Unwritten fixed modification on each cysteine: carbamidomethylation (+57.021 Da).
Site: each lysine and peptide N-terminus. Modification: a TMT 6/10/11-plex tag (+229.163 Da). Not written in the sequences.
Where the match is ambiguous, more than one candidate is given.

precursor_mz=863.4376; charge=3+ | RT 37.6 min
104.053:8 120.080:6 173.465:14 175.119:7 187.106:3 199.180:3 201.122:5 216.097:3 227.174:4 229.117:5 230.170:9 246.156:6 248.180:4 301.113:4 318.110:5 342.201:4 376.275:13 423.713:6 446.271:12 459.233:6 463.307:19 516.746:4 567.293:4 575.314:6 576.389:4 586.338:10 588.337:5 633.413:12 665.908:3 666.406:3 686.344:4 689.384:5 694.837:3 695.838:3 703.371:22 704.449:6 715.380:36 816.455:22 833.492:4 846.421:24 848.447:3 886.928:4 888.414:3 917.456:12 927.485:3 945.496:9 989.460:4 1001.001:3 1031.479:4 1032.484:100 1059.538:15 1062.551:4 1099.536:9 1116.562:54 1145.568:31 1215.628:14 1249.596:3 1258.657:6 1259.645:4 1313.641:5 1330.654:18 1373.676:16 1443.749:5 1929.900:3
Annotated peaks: 175.119 [y1 +R] | 246.156 [y2 +A] | 446.271 [y4 +SL] | 575.314 [y5 +E] | 703.371 [y6 +Q] | 816.455 [y7 +I] | 945.496 [y8 +E] | 1059.538 [y9 +N] | 1116.562 [y10 +G] | 1215.628 [y11 +V] | 1330.654 [y12 +D] | 1443.749 [y13 +L] | 586.338 [b3 +LQD] | 715.380 [b4 +E] | 846.421 [b5 +M] | 917.456 [b6 +A] | 1032.484 [b7 +D] | 1145.568 [b8 +L] | 1258.657 [b9 +L] | 1373.676 [b10 +D] | 686.344 [y6-NH3] | 927.485 [y8-H2O] | 1099.536 [y10-NH3] | 1313.641 [y12-NH3] | 199.180 [LL-CO internal] | 201.122 [SL internal] | 227.174 [LL internal] | 229.117 [DL internal] | 301.113 [GNE internal] | 318.110 [MAD internal] | 342.201 [DLL internal] | 104.053 [imm(M)] | 230.170 [cleaved tag]
Suggested sequence: LQDEMADLLDVGNEIQESLAR, 99%
Modified residues: only the fixed ones
Formula: C106[13C]4H183N28[15N]O40S
Calculated monoisotopic mass: 2587.3002 Da
Intensity explained: 74%
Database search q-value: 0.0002
Precursor neutral mass: 2587.291 Da

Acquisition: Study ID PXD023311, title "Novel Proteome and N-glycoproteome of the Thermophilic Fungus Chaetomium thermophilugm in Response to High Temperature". The specimen is from Thermochaetoides thermophila. Conditions of this sample: strain: CGMCC 3.17990; material: mycelium; medium: CCM medium; time: 3 days growth; temperature: 30, 50 and 55 °C mixed in one TMT set; fraction: 9. Proteins were cut into peptides with trypsin. Precursors were fragmented using HCD; instrument: Q Exactive Plus.